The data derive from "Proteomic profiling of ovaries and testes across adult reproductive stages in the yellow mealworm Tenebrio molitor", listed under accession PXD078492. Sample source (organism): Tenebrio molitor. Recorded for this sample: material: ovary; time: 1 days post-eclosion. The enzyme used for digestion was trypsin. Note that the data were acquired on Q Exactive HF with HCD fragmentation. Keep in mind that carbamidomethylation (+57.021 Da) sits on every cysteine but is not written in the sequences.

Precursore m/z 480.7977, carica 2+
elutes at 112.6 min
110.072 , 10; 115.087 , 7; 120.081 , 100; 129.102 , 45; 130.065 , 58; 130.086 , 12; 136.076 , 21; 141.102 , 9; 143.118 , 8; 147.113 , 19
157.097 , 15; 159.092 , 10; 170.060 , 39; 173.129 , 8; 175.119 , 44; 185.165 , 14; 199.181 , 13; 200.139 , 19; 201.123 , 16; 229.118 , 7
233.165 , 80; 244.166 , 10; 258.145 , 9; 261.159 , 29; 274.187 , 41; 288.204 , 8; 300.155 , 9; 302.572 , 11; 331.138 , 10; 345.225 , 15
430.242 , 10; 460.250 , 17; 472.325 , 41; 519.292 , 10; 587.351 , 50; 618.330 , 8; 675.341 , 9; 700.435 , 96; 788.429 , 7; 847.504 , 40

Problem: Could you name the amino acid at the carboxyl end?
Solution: Arginine, R.

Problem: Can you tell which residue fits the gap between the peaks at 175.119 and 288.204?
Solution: For a gap of 113.085, the match is leucine or isoleucine (L/I), with residue mass 113.084.

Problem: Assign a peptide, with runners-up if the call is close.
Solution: IFLDALLR
Chance of being right: 99%
Other possibilities: none

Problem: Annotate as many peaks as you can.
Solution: 175.119 is y1; 288.204 is y2; 472.325 is y4; 587.351 is y5; 700.435 is y6; 847.504 is y7; 261.159 is b2; 233.165 is a2; 201.123 is internal LD-CO; 229.118 is internal LD; 300.155 is internal LDA; 120.081 is Imm-F